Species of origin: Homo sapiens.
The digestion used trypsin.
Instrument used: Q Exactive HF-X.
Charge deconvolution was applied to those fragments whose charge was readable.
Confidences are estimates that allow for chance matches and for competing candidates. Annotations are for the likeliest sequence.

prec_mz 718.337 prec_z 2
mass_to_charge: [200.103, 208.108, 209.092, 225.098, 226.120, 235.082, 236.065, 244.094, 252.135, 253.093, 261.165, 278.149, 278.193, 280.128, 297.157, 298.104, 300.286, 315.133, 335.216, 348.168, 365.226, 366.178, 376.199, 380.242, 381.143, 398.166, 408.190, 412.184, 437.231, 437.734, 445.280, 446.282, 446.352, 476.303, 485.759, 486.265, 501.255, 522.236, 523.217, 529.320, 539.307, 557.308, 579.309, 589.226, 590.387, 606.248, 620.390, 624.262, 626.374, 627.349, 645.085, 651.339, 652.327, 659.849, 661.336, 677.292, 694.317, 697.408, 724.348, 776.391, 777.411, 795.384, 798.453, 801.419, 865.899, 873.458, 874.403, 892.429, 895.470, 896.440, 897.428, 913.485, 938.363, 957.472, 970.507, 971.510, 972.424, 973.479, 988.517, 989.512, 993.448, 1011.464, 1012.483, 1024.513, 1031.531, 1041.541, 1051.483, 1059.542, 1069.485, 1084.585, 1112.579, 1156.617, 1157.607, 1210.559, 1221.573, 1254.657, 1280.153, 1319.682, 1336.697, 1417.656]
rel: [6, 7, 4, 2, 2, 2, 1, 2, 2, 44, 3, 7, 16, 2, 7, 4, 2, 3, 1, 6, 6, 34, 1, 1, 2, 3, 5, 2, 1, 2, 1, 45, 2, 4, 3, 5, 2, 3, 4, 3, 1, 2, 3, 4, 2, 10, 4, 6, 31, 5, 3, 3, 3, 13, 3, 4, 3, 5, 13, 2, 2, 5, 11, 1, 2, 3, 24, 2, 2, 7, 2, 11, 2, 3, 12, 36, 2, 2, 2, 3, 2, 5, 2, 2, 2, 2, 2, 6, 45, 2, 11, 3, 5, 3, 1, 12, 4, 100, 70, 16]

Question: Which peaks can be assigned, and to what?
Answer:
b2-H2O: 208.11
b2-NH3: 209.09
b2: 226.12
y2-NH3: 261.17
y2: 278.19
b3-NH3: 280.13
b3: 297.16
internal AQD: 315.13
b4-NH3: 408.19
internal PAQD: 412.18
y4: 446.28
b5-H2O: 522.24
b5-NH3: 523.22
y5-H3PO4: 529.32
b6-NH3: 624.26
y6-H3PO4: 626.37
b7-H2O: 694.32
y7-H3PO4: 697.41
y6: 724.35
y7: 795.38
y8-H3PO4: 798.45
b9-H3PO4: 892.43
y8: 896.44
y9-H3PO4: 913.49
y9-H2O: 993.45
y9: 1011.46
y10-H3PO4: 1041.54
y11-H3PO4: 1112.58
y11: 1210.56

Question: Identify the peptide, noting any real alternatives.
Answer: QPAQDTAPT(ph)PAPR(+6) 0.99